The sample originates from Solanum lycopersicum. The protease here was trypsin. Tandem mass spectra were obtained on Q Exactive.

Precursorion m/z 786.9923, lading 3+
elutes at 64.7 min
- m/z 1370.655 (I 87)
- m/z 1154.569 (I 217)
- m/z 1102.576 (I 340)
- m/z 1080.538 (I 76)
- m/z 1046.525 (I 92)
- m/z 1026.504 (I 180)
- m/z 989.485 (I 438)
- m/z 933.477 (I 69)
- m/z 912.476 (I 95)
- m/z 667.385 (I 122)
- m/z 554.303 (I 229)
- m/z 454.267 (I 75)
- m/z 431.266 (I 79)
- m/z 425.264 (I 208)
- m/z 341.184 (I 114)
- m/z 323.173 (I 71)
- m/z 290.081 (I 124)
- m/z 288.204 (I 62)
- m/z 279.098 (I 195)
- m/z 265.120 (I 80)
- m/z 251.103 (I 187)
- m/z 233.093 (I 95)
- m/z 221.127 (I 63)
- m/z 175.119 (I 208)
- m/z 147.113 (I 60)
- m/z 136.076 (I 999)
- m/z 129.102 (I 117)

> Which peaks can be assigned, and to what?
136.076 is immonium Y, 175.119 is y1, 251.103 is a2, 279.098 is b2, 288.204 is y2, 290.081 is internal EC[Carbamidomethyl], 425.264 is y3, 554.303 is y4, 667.385 is y5, 912.476 is y7, 1026.504 is y8, 1080.538 is y9-NH3, 1154.569 is y10, 1370.655 is y12

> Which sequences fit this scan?
YDYEEC[Carbamidomethyl]ESEGANNMIEHLR [high, 99%]

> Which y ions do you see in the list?
y1, y2, y3, y4, y5, y7, y8, y10 and y12.